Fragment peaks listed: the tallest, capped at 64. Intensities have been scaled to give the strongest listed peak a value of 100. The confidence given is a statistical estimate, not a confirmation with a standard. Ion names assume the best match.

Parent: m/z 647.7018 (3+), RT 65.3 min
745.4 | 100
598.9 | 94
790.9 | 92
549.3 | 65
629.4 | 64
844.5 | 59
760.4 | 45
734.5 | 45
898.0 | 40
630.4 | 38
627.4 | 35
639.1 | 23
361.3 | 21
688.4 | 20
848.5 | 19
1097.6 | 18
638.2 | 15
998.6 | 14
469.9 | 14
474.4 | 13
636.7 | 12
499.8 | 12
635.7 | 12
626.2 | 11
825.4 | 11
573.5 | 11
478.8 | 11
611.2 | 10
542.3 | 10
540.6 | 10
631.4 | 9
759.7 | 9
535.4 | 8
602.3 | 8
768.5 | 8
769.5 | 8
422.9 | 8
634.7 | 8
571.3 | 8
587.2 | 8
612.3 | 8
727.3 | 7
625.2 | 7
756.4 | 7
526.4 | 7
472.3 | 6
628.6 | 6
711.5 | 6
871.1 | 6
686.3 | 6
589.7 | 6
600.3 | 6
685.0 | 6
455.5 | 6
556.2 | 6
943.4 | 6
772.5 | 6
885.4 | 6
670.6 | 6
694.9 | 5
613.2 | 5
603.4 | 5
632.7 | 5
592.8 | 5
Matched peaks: 361.3 [y3]; 474.4 [y4]; 573.5 [y5]; 688.4 [y6]; 745.4 [y7]; 844.5 [y8]; 422.9 [y8^2]; 943.4 [y9]; 472.3 [y9^2]; 871.1 [y16^2]; 756.4 [b7]; 885.4 [b8]; 998.6 [b9]; 499.8 [b9^2]; 1097.6 [b10]; 549.3 [b10^2]; 598.9 [b11^2]; 734.5 [b14^2]; 790.9 [b15^2]; 848.5 [b16^2]; 898.0 [b17^2]; 627.4 [b6 or b12^2]
First choice: ISNIKAEELVVGDVIDVK
Assignment confidence: high
Other candidates: none
Mods: none | Mass error: +0.3 ppm | Bonds covered: 12 of 17 | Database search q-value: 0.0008 | Precursor neutral mass: 1940.084 Da | Stretches of unproven order: I1-S2, N3-E7

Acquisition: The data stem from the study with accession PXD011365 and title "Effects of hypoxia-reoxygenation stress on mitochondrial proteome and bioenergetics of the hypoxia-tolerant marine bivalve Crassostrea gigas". The origin of the sample is Magallana gigas. The sample: material: gill mitochondria. Digestion: trypsin. Spectra were acquired by CID fragmentation. Fragment tolerance: 0.5 m/z.